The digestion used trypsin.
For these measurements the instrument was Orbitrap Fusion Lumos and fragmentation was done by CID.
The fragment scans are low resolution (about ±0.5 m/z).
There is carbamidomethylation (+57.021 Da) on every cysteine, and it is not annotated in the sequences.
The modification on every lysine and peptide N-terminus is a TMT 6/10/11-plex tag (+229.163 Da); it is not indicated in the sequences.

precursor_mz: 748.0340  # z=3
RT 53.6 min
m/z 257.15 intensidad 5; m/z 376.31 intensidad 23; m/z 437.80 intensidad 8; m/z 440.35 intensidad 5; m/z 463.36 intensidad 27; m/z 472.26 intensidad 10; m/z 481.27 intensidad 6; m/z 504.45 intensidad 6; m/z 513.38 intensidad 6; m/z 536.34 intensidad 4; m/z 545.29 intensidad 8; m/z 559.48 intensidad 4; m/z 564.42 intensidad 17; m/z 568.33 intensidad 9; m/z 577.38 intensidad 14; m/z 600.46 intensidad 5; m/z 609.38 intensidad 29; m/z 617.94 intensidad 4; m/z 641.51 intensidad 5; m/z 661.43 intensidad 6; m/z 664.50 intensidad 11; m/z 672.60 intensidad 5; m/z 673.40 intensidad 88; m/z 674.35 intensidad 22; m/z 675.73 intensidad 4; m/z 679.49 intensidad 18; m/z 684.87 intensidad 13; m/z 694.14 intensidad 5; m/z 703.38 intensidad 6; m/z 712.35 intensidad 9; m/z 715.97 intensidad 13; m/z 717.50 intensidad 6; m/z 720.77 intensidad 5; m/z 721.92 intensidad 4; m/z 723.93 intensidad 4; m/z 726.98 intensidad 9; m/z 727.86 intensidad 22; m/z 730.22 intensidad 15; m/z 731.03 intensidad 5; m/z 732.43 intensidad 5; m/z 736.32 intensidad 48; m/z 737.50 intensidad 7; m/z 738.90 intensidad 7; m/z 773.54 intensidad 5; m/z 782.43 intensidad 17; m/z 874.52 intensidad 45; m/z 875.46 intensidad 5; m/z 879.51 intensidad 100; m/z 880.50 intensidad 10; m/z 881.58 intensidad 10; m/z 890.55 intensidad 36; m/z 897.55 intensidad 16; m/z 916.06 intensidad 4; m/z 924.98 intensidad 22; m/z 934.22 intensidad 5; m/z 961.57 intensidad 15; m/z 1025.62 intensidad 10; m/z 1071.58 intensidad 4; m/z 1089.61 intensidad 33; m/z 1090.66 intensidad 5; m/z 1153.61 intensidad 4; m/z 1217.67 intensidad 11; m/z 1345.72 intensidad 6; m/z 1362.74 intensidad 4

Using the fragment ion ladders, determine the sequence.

The 3+ precursor ion, m/z 748.0340, has neutral mass 2241.080 Da.

y-ion ladder, read starting at the C-terminus, from H2O plus a proton (19.018):
y1 376.31: +357.29 = K(+229.16)
y2 463.36: +87.05 = S
y3 564.42: +101.06 = T
y4 679.49: +115.07 = D
y? 897.55: +218.06 = perhaps A + F, or A + M(+15.99), or M + S (order unknown)
y? 1025.62: +128.07 = Q
y? 1153.61: +127.99 = Q
The gap from the last y ion to the whole peptide (MH+) is 1088.48, which corresponds to an open gap

b series (read from the N-terminus; start 1.007, a proton):
b? 874.52: +873.51 = an open gap
b? 961.57: +87.05 = S
b? 1089.61: +128.04 = Q
b? 1217.67: +128.06 = Q
b? 1345.72: +128.05 = Q

What the steps support is {873.51}SQQQ{218.06}DTSK; they leave the rest open.

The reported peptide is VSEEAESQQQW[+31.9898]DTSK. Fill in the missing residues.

873.51: [+229.1629]-VSEEAE, 873.428 by calculation
218.06: W[+31.9898], 218.069 by calculation
Peptide mass: 2241.080 Da (calculated).

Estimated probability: 90%
What each peak is: 376.31 = y1 | 463.36 = y2 | 472.26 = b7-H2O++ | 481.27 = b7++ | 513.38 = y6++ | 536.34 = b8-H2O++ | 545.29 = b8++ or b3 | 564.42 = y3 | 568.33 = y7-H2O++ | 577.38 = y7++ | 600.46 = b9-H2O++ | 609.38 = b9++ | 641.51 = y8++ | 661.43 = y4-H2O | 664.50 = b10-H2O++ | 673.40 = b10++ | 679.49 = y4 | 684.87 = y9++ | 717.50 = a5 | 773.54 = b11-H2O++ | 782.43 = b11++ | 874.52 = b6 | 875.46 = b6 13C | 879.51 = y5-H2O | 881.58 = b13-H2O++ | 890.55 = b13++ | 897.55 = y5 | 924.98 = b14-H2O++ | 934.22 = b14++ | 961.57 = b7 | 1025.62 = y6 | 1071.58 = b8-H2O | 1089.61 = b8 | 1090.66 = b8 13C | 1153.61 = y7 | 1217.67 = b9 | 1345.72 = b10